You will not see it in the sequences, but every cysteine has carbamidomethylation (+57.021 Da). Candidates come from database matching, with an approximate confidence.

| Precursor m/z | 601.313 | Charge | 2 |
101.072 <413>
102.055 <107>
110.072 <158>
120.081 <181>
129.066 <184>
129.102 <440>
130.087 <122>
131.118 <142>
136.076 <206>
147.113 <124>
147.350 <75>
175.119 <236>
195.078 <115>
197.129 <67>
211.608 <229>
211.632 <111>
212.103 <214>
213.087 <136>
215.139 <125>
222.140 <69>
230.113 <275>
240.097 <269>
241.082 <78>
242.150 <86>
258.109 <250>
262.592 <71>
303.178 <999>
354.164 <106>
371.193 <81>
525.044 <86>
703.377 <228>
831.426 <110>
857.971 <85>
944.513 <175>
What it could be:
#1 QELQTALDQR	99%
Molecular formula: C49H84N16O19; Bonds covered: 5 of 9; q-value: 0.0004; Source protein: Conserved hypothetical transmembrane protein (H16_B2538, Q0JY54); Taxon: Cupriavidus necator; Precursor neutral mass: 1200.611 Da; Residues whose order the peaks leave open: Q1-E2, T5-D8
Fragment ions: a1 101.072, Imm-E 102.055, y1 175.119, a2 230.113, b2-H2O 240.097, b2-NH3 241.082, int. LQ 242.150, b2 258.109, y2 303.178, b3-NH3 354.164, b3 371.193, y6 703.377, y7 831.426, y8 944.513

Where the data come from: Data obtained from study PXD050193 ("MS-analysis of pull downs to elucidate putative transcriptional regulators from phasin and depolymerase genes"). Material from Cupriavidus necator H16 was analysed. Sample conditions: strain: Re2058/pCB113 (derived from H16); material: promoter pull-down eluate from crude protein extract; medium: mineral salts medium with canola oil and urea; treatment: promoter DNA pull-down. Enzyme used for proteolysis: trypsin. The experiment used Q Exactive HF as its mass spectrometer. Where isotope peaks gave a fragment's charge, it was converted to its singly charged m/z.